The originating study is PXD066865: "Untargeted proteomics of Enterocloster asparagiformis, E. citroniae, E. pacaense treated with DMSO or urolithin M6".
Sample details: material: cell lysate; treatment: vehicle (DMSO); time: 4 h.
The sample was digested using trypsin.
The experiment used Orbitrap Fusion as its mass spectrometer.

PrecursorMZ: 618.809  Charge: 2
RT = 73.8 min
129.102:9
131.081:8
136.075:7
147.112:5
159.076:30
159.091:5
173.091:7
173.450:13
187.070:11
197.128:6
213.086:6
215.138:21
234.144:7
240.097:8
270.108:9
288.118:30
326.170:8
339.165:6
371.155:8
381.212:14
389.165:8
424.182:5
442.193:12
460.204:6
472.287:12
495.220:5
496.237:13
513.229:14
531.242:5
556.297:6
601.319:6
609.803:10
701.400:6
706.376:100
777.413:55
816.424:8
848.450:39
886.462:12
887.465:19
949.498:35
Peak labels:
- 147.11: y1 +K
- 234.14: y2 +S
- 381.21: y3 +F
- 496.24: y4 +D
- 706.38: y6 +PI
- 777.41: y7 +A
- 848.45: y8 +A
- 949.50: y9 +T
- 159.08: b2 +TG
- 288.12: b3 +E
- 389.17: b4 +T
- 460.20: b5 +A
- 531.24: b6 +A
- 129.10: y1-H2O
- 270.11: b3-H2O
- 371.16: b4-H2O
- 442.19: b5-H2O
- 513.23: b6-H2O
- 131.08: a2
- 609.80: precursor-H2O 2+
- 173.09: int TA
- 187.07: int GE
- 326.17: int PID
First choice: TGETAAPIDFSK (0.99)
Modified residues: none
Elemental formula: C54H85N13O20
Calculated monoisotopic mass: 1235.6034 Da
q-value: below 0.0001
Source protein: Lysine--tRNA ligase (lysS, A0ABV2FU65)
Residues: 518-529
Protein's organism: Enterocloster citroniae
Order not fixed by the main ion series: T1-G2, P7-I8